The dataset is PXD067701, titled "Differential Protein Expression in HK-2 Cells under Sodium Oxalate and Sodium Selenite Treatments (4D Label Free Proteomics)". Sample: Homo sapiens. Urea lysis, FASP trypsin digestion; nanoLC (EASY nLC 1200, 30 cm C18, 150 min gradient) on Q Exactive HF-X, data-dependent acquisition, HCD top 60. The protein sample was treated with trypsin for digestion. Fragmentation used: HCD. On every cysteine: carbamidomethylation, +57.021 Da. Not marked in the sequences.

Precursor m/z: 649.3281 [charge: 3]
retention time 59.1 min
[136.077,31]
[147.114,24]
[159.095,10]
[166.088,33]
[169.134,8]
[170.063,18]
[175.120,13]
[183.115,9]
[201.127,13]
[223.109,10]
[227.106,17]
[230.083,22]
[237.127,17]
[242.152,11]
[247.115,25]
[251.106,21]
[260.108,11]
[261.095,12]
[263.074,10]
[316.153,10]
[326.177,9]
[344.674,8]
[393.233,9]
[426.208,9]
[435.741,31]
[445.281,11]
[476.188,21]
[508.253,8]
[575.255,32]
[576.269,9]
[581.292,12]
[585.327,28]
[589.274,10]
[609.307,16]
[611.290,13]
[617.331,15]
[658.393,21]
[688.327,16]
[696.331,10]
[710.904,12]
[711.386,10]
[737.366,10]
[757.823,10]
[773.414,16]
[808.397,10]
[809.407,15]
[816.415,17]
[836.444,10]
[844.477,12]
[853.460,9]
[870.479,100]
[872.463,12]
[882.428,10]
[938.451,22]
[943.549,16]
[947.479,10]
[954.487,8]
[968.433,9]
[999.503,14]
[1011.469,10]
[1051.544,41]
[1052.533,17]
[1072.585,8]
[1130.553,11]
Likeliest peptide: VCSEVLQMEPDNVNALK
Chance of being right: 0.99
Competing matches: none close
Formula: C81H136N22O29S2
Calculated monoisotopic mass: 1944.9285 Da
Mass error: +17.4 ppm
Bonds covered: 11 of 16
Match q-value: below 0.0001
Observed mass: 1944.962 Da
Stretches of unproven order: V1-C2, S3-E4, N12-V13, N14-L16
Ions assigned: 147.114 [y1+], 445.281 [y4+], 658.393 [y6+], 773.414 [y7+], 870.479 [y8+], 435.741 [y8++], 999.503 [y9+], 1130.553 [y10+], 260.108 [b2+], 476.188 [b4+], 575.255 [b5+], 688.327 [b6+], 853.460 [y8-NH3+], 316.153 [SEV internal]